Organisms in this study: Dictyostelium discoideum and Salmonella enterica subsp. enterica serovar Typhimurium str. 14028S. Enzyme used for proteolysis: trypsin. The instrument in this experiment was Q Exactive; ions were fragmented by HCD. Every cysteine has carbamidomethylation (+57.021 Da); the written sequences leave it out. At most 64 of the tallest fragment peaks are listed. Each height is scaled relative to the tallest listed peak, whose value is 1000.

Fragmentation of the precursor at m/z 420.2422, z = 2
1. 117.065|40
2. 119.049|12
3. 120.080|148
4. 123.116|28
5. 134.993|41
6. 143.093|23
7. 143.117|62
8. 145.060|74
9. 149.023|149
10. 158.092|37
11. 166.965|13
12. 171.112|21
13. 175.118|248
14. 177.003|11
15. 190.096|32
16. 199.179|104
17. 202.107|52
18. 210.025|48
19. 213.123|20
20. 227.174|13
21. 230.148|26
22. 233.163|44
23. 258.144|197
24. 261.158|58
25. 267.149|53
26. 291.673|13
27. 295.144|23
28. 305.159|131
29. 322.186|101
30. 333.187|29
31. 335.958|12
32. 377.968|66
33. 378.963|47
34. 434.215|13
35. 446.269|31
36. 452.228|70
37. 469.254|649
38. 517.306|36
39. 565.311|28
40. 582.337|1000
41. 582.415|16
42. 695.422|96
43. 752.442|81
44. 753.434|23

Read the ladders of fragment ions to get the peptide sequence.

The precursor's neutral mass is 838.470 Da, given m/z 420.2422 and charge 2+.

y series from the C-terminal end, starting value H2O + H+ (19.018):
y1 175.118: +156.100 = R
y2 322.186: +147.068 = F
y3 469.254: +147.068 = F
y4 582.337: +113.083 = L/I
y5 695.422: +113.085 = L/I
y6 752.442: +57.020 = G
Last y -> MH+ (whole peptide): 87.04 = S

b ions: N-terminus first, starting mass one proton (1.007):
b2 145.060: +144.053 = perhaps G + S (order unknown)
b3 258.144: +113.084 = L/I

Spectrum assigned to SGIIFFR (calc. 838.470 Da). The steps do not tell L from I, so the letters chosen there are not shown by the ladders.

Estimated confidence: 99%
Identified fragments:
y1+ +R: 175.118
y2+ +F: 322.186
y3+ +F: 469.254
y4+ +I: 582.337
y4++: 291.673
y5+ +I: 695.422
y6+ +G: 752.442
b2+ +SG: 145.060
b3+ +I: 258.144
y1-NH3+: 158.092
y2-NH3+: 305.159
y3-NH3+: 452.228
y4-NH3+: 565.311
a2+: 117.065
a3+: 230.148
GI-CO internal: 143.117
GI internal: 171.112
II-CO internal: 199.179
II internal: 227.174
IF-CO internal: 233.163
IF internal: 261.158
FF-CO internal: 267.149
FF internal: 295.144
immonium F: 120.080